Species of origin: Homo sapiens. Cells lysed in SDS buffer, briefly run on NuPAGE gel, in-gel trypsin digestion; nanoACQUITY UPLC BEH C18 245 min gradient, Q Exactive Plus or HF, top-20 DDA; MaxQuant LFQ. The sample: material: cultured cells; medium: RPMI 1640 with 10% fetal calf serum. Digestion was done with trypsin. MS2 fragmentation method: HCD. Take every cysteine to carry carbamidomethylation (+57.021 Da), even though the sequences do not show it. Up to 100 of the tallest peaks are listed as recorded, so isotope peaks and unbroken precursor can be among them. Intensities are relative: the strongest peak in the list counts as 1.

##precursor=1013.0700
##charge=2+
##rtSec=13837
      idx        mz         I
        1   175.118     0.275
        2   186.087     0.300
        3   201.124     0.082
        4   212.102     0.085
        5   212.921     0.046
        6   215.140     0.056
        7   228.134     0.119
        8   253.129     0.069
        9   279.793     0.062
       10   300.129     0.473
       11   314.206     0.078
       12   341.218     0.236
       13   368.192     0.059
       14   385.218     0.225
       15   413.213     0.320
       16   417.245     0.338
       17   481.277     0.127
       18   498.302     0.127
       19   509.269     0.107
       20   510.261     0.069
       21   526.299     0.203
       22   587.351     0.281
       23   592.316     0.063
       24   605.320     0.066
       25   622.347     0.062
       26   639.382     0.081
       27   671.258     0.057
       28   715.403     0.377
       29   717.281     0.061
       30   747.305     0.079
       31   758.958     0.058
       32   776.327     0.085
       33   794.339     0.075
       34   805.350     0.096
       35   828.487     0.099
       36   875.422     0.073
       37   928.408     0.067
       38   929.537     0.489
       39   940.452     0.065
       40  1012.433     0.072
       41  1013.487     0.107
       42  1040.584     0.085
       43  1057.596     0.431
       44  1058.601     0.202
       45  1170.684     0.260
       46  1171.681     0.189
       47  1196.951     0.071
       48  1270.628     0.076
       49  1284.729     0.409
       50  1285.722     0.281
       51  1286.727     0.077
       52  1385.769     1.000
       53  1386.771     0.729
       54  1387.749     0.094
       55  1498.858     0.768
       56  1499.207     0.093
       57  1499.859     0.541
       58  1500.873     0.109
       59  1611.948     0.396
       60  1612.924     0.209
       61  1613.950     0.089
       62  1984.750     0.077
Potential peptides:
1) GQNLLLTNLQTIQGILER via the M+1 peak: 90%
PTMs: none | Chemical formula: C88H154N26O28 | Calculated mass: 2023.1426 Da | Intensity explained: 80% | Backbone bonds with an ion: 14 of 17 | Protein's organism: Homo sapiens | Observed mass: 2024.125 Da (M+1 peak) | Order taken from the database: G1-Q2, G14-I15, L16-E17
What each peak is: 1385.769 [y12], 1498.858 [y13], 1386.771 [y12 13C], 1499.859 [y13 13C], 929.537 [y8], 300.129 [b3], 1057.596 [y9], 1284.729 [y11], 1611.948 [y14], 715.403 [y6], 417.245 [y3], 413.213 [b4], 186.087 [b2], 1285.722 [y11 13C], 587.351 [y5], 175.118 [y1], 1170.684 [y10], 341.218 [NLL internal], 385.218 [a4], 526.299 [b5], 1058.601 [y9 13C], 1171.681 [y10 13C], 498.302 [a5], 228.134 [NL internal], 1500.873 [y13 13C2], 509.269 [b5-17], 828.487 [y7], 1040.584 [y9-17], 639.382 [b6], 1286.727 [y11 13C2], 622.347 [b6-17], 215.140 [LT internal]